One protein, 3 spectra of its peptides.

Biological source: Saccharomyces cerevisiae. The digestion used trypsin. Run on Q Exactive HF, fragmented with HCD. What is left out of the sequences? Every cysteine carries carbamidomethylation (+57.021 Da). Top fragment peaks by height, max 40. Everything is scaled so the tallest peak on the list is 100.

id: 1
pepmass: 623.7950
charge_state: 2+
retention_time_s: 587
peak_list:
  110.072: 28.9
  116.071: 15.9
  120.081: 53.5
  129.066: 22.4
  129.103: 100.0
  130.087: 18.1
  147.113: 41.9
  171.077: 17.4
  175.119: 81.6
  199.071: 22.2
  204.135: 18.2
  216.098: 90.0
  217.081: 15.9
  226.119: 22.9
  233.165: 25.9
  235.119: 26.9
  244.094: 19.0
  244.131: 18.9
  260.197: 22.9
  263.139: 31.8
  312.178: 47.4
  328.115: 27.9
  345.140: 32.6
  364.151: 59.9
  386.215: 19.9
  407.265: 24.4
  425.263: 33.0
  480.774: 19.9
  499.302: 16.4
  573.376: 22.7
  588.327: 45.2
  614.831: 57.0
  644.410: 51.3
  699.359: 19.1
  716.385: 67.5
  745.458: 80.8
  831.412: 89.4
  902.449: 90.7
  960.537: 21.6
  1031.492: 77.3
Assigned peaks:
| m/z | ion |
|---|---|
| 175.12 | y1 |
| 312.18 | y2 |
| 425.26 | y3 |
| 588.33 | y4 |
| 716.39 | y5 |
| 831.41 | y6 |
| 902.45 | y7 |
| 1031.49 | y8 |
| 216.10 | b2 |
| 345.14 | b3 |
| 699.36 | y5-NH3 |
| 199.07 | b2-NH3 |
| 328.12 | b3-NH3 |
| 244.09 | int. NE |
| 110.07 | imm. H |
Candidate sequences:
- TNEADQYLHR: 0.99

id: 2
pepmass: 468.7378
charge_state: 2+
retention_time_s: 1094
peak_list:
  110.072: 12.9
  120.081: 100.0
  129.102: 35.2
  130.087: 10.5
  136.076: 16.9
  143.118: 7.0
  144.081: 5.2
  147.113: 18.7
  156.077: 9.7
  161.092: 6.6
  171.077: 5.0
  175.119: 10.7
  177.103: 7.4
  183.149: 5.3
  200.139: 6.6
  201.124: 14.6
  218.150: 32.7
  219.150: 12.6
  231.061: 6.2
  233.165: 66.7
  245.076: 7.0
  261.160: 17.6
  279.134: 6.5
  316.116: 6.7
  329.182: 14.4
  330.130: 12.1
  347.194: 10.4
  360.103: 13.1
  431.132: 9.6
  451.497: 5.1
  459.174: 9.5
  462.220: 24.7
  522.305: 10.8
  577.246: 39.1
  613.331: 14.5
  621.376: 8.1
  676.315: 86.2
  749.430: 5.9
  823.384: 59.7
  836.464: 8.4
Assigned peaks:
| m/z | ion |
|---|---|
| 147.11 | y1 |
| 218.15 | y2 |
| 347.19 | y3 |
| 462.22 | y4 |
| 577.25 | y5 |
| 676.32 | y6 |
| 823.38 | y7 |
| 261.16 | b2 |
| 129.10 | y1-H2O |
| 130.09 | y1-NH3 |
| 200.14 | y2-H2O |
| 201.12 | y2-NH3 |
| 329.18 | y3-H2O |
| 233.17 | a2 |
| 231.06 | int. DD |
| 245.08 | int. DE |
| 316.12 | int. DEA |
| 330.13 | int. VDD |
| 360.10 | int. DDE |
| 459.17 | int. VDDE |
| 120.08 | imm. F |
Candidate sequences:
- IFVDDEAK: 0.99

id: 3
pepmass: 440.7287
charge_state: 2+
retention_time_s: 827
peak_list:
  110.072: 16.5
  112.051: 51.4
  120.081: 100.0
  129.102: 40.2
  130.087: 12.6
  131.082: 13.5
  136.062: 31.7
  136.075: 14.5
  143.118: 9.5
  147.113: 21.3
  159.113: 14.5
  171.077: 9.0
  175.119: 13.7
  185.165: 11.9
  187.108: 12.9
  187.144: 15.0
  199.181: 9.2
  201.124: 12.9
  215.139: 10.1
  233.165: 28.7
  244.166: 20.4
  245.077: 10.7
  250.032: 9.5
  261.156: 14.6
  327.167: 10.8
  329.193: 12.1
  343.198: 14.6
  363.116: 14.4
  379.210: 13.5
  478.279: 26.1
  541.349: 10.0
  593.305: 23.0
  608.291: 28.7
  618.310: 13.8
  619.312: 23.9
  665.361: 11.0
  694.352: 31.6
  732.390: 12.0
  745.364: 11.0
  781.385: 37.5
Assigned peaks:
| m/z | ion |
|---|---|
| 175.12 | y1 |
| 379.21 | y3 |
| 478.28 | y4 |
| 593.31 | y5 |
| 694.35 | y6 |
| 781.39 | y7 |
| 187.11 | b2 |
| 159.11 | a2 |
| 120.08 | imm. F |
Candidate sequences:
- VSTDVFGR: 0.99

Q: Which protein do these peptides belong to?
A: ATP-dependent RNA helicase SUB2 (SUB2, Q07478).

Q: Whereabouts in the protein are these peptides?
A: IFVDDEAK (268-275), VSTDVFGR (361-368), TNEADQYLHR (384-393).

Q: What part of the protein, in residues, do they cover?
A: 26/446 residues (6%).